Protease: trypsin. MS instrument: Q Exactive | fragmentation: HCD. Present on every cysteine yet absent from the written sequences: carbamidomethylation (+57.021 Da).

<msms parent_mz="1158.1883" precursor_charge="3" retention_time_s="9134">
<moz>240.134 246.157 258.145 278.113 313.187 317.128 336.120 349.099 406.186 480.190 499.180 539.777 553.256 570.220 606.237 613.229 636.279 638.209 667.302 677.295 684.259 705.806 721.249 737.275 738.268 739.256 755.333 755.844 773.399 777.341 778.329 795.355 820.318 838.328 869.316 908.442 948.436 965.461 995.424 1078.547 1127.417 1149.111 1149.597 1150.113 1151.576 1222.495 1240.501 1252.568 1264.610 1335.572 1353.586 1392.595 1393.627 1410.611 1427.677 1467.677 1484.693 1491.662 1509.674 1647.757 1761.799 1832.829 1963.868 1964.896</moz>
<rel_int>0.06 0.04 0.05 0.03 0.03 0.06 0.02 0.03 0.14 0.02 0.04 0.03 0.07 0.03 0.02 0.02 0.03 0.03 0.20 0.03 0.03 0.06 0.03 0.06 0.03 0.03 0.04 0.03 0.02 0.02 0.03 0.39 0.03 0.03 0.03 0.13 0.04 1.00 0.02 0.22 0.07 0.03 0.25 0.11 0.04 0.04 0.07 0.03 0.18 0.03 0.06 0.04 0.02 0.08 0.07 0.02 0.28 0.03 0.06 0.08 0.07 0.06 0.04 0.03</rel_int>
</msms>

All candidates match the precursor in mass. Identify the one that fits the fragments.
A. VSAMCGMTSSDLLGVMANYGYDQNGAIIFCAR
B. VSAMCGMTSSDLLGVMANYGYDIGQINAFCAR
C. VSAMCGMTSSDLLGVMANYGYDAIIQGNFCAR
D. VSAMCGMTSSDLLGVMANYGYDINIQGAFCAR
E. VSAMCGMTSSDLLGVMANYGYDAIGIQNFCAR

(E)
In terms of matched b and y ions, the counts are 20 for A, 20 for B, 24 for C, 20 for D and 26 for E.

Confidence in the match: near certain, 99%
Labelled peaks:
| m/z | ion |
|---|---|
| 240.134 | b3-18 |
| 246.157 | y2 |
| 258.145 | b3 |
| 278.113 | int NY |
| 317.128 | int MAN |
| 336.120 | int GYD |
| 349.099 | int MCG |
| 406.186 | y3 |
| 480.190 | int MANY |
| 499.180 | int YGYD |
| 539.777 | y9^2+ |
| 553.256 | y4 |
| 606.237 | b6 |
| 667.302 | y5 |
| 737.275 | b7 |
| 778.329 | y6-17 |
| 795.355 | y6 |
| 820.318 | b8-18 |
| 838.328 | b8 |
| 908.442 | y7 |
| 948.436 | y8-17 |
| 965.461 | y8 |
| 1078.547 | y9 |
| 1127.417 | b11 |
| 1149.597 | y10 |
| 1222.495 | b12-18 |
| 1240.501 | b12 |
| 1264.610 | y11 |
| 1335.572 | b13-18 |
| 1353.586 | b13 |
| 1392.595 | b14-18 |
| 1410.611 | b14 |
| 1427.677 | y12 |
| 1467.677 | y13-17 |
| 1484.693 | y13 |
| 1491.662 | b15-18 |
| 1509.674 | b15 |
| 1647.757 | y14 |
| 1761.799 | y15 |
| 1832.829 | y16 |
| 1963.868 | y17 |